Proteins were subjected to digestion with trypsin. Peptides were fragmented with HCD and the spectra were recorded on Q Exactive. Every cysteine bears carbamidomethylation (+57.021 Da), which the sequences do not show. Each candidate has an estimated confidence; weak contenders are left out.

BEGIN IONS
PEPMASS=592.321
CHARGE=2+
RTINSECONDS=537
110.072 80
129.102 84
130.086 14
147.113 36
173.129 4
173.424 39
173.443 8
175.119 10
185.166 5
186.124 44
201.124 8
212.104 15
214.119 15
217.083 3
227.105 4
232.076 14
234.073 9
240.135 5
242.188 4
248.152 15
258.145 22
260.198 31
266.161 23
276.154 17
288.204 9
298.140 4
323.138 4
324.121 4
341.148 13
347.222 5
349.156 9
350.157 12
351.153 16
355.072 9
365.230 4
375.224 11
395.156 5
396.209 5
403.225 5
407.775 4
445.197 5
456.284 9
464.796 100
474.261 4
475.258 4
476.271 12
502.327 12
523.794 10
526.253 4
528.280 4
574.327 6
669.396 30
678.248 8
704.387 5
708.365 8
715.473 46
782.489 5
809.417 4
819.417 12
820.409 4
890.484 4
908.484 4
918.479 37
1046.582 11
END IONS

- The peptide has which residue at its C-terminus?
  Lysine [K].

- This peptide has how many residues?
  A total of 10 residues.

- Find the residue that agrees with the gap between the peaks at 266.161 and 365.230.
  The step is 99.069; valine (V) has residue mass 99.068 and matches it.

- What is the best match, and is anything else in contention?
  HKVDIDTVEK
Confidence: 0.99

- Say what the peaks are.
  immonium H 110.072; y1-H2O 129.102; y1-NH3 130.086; y1 147.113; b2-H2O 248.152; y2-H2O 258.145; b2 266.161; y2 276.154; b3-H2O 347.222; b3 365.230; y3 375.224; b7-H2O^2 396.209; internal DIDT 445.197; internal KVDI 456.284; y4 476.271; y9^2 523.794; y6 704.387; b6 708.365; b7 809.417; y7 819.417; b8-H2O 890.484; b8 908.484; y8 918.479; y9 1046.582